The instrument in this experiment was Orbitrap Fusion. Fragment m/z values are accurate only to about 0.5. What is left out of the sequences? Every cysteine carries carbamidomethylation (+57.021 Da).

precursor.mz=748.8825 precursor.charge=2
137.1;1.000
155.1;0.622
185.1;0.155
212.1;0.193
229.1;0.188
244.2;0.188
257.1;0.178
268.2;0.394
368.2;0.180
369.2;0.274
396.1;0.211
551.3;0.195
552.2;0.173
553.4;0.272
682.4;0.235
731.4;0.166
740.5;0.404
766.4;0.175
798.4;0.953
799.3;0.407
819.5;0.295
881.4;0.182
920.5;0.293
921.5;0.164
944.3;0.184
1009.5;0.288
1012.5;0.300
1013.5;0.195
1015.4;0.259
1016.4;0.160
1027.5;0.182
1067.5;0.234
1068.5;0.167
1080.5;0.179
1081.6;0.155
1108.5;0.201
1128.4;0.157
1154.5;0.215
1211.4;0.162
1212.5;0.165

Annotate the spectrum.
- 155.1: y1 +K[Label:13C(6)15N(2)]
- 268.2: y2 +L
- 369.2: y3 +T
- 553.4: y5 +AL
- 682.4: y6 +E
- 819.5: y7 +H
- 920.5: y8 +T
- 1067.5: y9 +F
- 1154.5: y10 +S
- 229.1: b3 +GGN
- 944.3: b9
- 1015.4: b10 +A
- 1128.4: b11 +L
- 137.1: y1-H2O
- 212.1: b3-NH3
- 798.4: b8-NH3
- 1211.4: b12-H2O
- 1212.5: b12-NH3
- 799.3: b8-NH3 iso1
- 921.5: y8 iso1
- 1016.4: b10 iso1
- 1068.5: y9 iso1

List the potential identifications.
GGNNSFTHEALTLK[Label:13C(6)15N(2)] (99%)

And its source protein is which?
Signal recognition particle receptor subunit alpha (SRPRA, P08240), residues 42 to 55.

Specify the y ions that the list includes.
y1, y2, y3, y5, y6, y7, y8, y9 and y10.

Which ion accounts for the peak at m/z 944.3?
The peak at m/z 944.3 belongs to b9, i.e. the first 9 residues (GGNNSFTHE), charge 1+.

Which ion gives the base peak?
It is y1-H2O at m/z 137.1: the last residue (K), charge 1+ after loss of water.